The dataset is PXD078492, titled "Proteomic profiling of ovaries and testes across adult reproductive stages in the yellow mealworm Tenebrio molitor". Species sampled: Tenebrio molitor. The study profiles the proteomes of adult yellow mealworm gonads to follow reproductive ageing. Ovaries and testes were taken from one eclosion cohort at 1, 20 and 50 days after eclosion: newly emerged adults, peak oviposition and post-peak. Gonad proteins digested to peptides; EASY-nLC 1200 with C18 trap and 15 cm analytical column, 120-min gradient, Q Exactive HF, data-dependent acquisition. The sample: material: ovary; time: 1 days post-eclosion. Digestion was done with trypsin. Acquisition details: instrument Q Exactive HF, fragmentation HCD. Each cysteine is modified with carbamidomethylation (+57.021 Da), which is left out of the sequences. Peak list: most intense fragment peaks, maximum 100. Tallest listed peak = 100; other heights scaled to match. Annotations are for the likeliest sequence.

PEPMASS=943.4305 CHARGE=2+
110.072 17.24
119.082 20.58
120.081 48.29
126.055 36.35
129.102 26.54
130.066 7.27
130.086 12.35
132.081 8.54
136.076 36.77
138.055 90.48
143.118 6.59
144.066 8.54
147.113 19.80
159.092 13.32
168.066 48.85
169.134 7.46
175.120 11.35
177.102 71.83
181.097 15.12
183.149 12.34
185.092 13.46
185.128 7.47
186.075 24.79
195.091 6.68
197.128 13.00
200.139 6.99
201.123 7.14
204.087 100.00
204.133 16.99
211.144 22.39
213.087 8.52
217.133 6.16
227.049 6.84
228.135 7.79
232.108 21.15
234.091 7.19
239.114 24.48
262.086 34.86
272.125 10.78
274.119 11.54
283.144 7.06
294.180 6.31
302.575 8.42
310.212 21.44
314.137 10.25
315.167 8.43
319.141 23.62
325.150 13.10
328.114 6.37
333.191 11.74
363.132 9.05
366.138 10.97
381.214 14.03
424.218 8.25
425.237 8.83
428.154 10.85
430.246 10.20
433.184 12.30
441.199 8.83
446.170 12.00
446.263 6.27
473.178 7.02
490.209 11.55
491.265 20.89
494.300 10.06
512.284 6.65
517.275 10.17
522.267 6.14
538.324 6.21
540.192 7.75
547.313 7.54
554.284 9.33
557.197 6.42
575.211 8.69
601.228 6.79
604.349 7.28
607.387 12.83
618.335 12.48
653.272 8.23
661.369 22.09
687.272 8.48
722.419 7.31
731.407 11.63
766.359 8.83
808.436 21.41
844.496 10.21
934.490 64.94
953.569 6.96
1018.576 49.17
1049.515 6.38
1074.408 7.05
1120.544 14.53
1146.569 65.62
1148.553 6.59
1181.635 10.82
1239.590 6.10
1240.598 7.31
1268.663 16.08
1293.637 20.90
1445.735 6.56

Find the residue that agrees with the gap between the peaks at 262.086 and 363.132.
The residue matching the gap of 101.046 is threonine (T), residue mass 101.048.

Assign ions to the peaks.
147.113 y1 +K | 294.180 y2 +F | 381.214 y3 +S | 494.300 y4 +L | 607.387 y5 +L | 934.490 y8 +PDD | 1049.515 y9 +D | 1146.569 y10 +P | 1293.637 y11 +F | 262.086 b2 +TC | 363.132 b3 +T | 129.102 y1-18 | 130.086 y1-17 | 446.170 b4-18 | 575.211 b5-18 | 234.091 a2 | 328.114 int. DPD | 441.199 int. PDDL | 540.192 int. PDPDD | 554.284 int. PDDLL | 120.081 imm(F)

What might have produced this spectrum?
{"TCTTEFPDPDDLLSFK": "99%"}

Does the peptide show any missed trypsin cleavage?
Missed sites: 0.